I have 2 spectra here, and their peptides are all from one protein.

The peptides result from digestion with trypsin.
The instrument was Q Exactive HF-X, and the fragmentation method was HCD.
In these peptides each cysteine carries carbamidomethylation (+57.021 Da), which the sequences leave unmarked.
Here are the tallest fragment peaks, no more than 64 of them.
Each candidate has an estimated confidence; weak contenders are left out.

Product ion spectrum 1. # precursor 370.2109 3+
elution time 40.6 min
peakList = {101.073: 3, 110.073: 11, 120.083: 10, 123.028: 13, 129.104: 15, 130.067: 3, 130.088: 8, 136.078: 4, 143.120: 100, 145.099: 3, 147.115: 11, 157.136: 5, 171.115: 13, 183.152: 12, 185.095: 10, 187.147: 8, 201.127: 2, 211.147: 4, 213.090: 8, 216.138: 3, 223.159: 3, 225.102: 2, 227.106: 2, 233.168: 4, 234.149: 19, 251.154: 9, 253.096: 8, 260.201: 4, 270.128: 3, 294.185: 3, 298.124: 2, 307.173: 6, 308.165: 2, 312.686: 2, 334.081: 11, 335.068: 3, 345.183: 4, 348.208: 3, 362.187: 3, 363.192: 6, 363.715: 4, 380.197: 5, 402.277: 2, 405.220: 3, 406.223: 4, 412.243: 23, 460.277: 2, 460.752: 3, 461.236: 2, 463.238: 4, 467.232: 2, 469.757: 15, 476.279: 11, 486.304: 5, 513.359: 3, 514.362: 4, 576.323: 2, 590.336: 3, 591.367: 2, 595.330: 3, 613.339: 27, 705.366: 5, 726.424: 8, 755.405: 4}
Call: GIDPIHLESK (confidence 99%)
Assignments: 147.115 -> y1+, 234.149 -> y2+, 363.192 -> y3+, 476.279 -> y4+, 613.339 -> y5+, 307.173 -> y5++, 726.424 -> y6+, 363.715 -> y6++, 412.243 -> y7++, 469.757 -> y8++, 171.115 -> b2+, 129.104 -> y1-H2O+, 130.088 -> y1-NH3+, 216.138 -> y2-H2O+, 345.183 -> y3-H2O+, 595.330 -> y5-H2O+, 460.752 -> y8-H2O++, 143.120 -> a2+, 183.152 -> int(PI-CO), 185.095 -> int(DP-CO), 211.147 -> int(PI), 213.090 -> int(DP), 223.159 -> int(IH-CO), 251.154 -> int(IH), 348.208 -> int(PIH), 362.187 -> int(HLE-H2O), 380.197 -> int(HLE), 463.238 -> int(DPIH), 467.232 -> int(HLES), 590.336 -> int(PIHLE), 110.073 -> imm. H

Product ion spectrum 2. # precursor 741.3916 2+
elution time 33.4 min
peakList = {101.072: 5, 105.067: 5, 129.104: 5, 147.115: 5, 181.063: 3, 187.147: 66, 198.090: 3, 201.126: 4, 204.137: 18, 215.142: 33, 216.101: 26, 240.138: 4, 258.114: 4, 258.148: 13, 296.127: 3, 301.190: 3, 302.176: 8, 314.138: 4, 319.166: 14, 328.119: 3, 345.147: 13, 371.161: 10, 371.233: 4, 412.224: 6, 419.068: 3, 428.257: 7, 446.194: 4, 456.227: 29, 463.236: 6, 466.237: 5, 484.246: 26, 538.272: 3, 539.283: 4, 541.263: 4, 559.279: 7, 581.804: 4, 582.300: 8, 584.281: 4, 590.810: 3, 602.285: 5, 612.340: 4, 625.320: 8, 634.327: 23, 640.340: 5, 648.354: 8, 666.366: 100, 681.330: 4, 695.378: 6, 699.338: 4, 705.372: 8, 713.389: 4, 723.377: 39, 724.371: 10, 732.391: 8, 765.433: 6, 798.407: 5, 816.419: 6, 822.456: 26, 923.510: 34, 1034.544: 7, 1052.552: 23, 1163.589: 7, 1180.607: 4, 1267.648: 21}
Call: TLSQETGVPIHDGK (confidence 99%)
Assignments: 147.115 -> y1+, 204.137 -> y2+, 319.166 -> y3+, 456.227 -> y4+, 666.366 -> y6+, 765.433 -> y7+, 822.456 -> y8+, 923.510 -> y9+, 1052.552 -> y10+, 1180.607 -> y11+, 590.810 -> y11++, 1267.648 -> y12+, 634.327 -> y12++, 215.142 -> b2+, 302.176 -> b3+, 559.279 -> b5+, 816.419 -> b8+, 129.104 -> y1-H2O+, 648.354 -> y6-H2O+, 1034.544 -> y10-H2O+, 1163.589 -> y11-NH3+, 581.804 -> y11-H2O++, 582.300 -> y11-NH3++, 625.320 -> y12-H2O++, 412.224 -> b4-H2O+, 541.263 -> b5-H2O+, 699.338 -> b7-H2O+, 798.407 -> b8-H2O+, 187.147 -> a2+, 732.391 -> precursor-H2O++, 198.090 -> int(SQ-H2O), 201.126 -> int(LS), 216.101 -> int(SQ), 240.138 -> int(TGV-H2O), 258.114 -> int(QE), 258.148 -> int(TGV), 345.147 -> int(SQE), 446.194 -> int(SQET), 463.236 -> int(PIHD), 101.072 -> imm. Q

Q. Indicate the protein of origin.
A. Metal ABC transporter substrate-binding protein (BTBSAS_40079, A0A1D2LM45, Brochothrix thermosphacta).

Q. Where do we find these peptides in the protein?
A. GIDPIHLESK (129-138), TLSQETGVPIHDGK (272-285).

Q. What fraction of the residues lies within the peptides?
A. 24 of the 318 residues, or 8%.